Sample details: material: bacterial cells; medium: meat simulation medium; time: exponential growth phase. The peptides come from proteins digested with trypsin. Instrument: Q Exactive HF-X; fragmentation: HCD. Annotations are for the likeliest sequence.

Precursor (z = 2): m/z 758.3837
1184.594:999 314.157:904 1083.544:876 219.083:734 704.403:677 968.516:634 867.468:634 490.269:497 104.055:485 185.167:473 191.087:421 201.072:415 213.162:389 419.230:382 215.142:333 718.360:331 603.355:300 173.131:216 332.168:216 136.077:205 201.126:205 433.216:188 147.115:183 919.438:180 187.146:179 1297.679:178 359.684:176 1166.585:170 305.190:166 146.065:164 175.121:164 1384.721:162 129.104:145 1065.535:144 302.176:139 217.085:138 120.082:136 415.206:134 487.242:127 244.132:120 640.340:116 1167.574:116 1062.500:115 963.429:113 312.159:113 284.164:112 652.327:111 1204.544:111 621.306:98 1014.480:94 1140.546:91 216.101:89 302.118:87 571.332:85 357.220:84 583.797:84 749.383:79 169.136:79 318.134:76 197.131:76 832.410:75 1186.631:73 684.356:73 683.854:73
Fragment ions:
y11: 1184.594
b3-H2O: 314.157
y10: 1083.544
b2: 219.083
y7: 704.403
y9: 968.516
y8: 867.468
y5: 490.269
imm M: 104.055
a2: 191.087
b2-H2O: 201.072
y4: 419.230
internal LT: 215.142
y6: 603.355
internal SL-CO: 173.131
b3: 332.168
imm Y: 136.077
internal SL: 201.126
b4: 433.216
y1: 147.115
internal LT-CO: 187.146
y12: 1297.679
y11-H2O: 1166.585
y13: 1384.721
y1-H2O: 129.104
y10-H2O: 1065.535
internal SLT: 302.176
internal TD: 217.085
b4-H2O: 415.206
y12-H2O++: 640.340
y11-NH3: 1167.574
internal SLT-H2O: 284.164
y11-H2O++: 583.797
precursor-H2O++: 749.383
internal TDT: 318.134
internal LT-H2O: 197.131
y13-H2O++ 13C: 684.356
y13-H2O++: 683.854
Proposed peptide: MSLTDTYTLANGTK 99%
Modifications: none; Share of listed intensity explained: 75%; Bonds covered: 11 of 13; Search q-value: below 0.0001; Protein: Aldo/keto reductase (C122C_1713, A0A9Q3SY42); Residues: 1-14; Taxon: Leuconostoc gasicomitatum; Neutral mass: 1514.753 Da; Stretches of unproven order: N11-T13